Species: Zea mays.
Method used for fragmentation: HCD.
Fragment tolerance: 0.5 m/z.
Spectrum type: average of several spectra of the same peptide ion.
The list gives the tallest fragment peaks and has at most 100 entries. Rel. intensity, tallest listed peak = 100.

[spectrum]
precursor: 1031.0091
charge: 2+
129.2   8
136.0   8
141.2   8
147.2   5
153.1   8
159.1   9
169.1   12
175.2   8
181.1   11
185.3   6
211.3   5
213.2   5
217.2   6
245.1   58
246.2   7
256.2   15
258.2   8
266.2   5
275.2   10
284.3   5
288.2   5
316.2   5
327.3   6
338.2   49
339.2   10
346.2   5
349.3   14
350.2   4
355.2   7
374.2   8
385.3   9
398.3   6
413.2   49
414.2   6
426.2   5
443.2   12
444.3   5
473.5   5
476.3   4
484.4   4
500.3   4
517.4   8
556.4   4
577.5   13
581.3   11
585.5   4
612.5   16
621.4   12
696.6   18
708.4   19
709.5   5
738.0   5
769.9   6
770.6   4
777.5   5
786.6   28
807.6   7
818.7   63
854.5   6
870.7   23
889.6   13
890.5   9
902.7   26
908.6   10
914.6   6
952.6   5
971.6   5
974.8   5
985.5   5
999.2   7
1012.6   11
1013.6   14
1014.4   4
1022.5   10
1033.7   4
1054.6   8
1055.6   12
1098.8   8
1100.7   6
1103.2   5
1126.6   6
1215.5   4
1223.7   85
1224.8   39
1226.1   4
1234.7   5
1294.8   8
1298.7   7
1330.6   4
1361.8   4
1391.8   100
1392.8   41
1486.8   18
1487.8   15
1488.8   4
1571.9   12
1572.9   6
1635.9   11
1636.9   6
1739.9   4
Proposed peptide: SAVPAPM(+15.99)PAPAFTVSPADYR (99%)
Mods: oxidation on M7
Molecular formula: C93H141N23O28S
Monoisotopic mass: 2060.0037 Da
Matched intensity: 48%
Order not fixed by the main ion series: S1-A2, P6-M7, P16-D18
Annotation: y1 (175.2), y2 (338.2), y5 (621.4), y6 (708.4), y7 (807.6), y8 (908.6), y9 (1055.6), y10 (1126.6), y11 (1223.7), y11^2+ (612.5), y12 (1294.8), y13 (1391.8), y13^2+ (696.6), y15 (1635.9), y15^2+ (818.7), y17^2+ (902.7), b2 (159.1), b3 (258.2), b4 (355.2), b5 (426.2), b2-H2O (141.2), a4 (327.3), a5 (398.3), immonium Y (136.0), y6 isotope (709.5), y11 isotope (1224.8), y13 isotope (1392.8), y15 isotope (1636.9)